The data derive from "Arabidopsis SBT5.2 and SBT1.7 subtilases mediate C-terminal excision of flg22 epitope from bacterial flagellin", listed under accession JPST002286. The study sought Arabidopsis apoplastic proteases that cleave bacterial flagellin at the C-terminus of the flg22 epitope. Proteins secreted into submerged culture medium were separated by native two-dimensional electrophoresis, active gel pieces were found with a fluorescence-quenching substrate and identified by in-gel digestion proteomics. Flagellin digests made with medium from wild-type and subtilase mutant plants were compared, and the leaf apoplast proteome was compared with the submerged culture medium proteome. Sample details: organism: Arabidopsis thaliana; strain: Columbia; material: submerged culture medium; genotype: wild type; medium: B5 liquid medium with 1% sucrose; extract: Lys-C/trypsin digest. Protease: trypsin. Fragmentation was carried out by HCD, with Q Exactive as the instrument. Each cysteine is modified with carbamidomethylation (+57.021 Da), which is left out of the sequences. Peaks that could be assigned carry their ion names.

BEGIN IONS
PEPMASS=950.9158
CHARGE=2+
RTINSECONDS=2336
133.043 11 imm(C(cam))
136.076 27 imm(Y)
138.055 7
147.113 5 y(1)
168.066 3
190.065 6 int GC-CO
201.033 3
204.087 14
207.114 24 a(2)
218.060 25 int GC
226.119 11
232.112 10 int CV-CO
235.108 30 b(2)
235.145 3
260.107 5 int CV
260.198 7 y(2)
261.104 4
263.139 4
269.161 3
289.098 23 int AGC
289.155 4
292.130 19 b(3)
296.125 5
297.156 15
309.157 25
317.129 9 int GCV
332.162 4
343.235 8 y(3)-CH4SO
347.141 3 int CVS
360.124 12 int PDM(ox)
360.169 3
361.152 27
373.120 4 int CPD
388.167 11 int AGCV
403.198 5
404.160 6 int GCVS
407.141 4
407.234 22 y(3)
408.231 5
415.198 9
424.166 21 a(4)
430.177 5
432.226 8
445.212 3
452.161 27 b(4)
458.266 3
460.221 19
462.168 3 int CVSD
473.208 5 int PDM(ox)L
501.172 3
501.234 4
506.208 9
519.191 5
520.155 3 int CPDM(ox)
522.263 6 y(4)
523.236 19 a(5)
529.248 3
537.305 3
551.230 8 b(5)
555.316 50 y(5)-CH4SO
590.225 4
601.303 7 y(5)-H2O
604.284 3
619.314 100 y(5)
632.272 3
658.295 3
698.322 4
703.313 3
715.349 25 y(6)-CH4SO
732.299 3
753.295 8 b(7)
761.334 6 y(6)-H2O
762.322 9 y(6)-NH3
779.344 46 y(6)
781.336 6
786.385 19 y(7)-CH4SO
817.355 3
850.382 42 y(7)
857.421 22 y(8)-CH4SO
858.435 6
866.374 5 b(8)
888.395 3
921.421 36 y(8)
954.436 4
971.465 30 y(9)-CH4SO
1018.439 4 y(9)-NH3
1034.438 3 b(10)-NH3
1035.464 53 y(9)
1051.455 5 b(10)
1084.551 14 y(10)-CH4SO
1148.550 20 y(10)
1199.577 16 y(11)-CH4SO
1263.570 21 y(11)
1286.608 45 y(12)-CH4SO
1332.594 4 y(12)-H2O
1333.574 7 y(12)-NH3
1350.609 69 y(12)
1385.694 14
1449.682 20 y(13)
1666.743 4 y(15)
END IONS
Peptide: YAGCVSDLNAACPDM(ox)LK (confident, 99%)
Modified residues: oxidation on M15
Calculated monoisotopic mass: 1899.8165 Da
Error: +0.3 ppm
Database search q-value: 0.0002
Precursor neutral mass: 1899.817 Da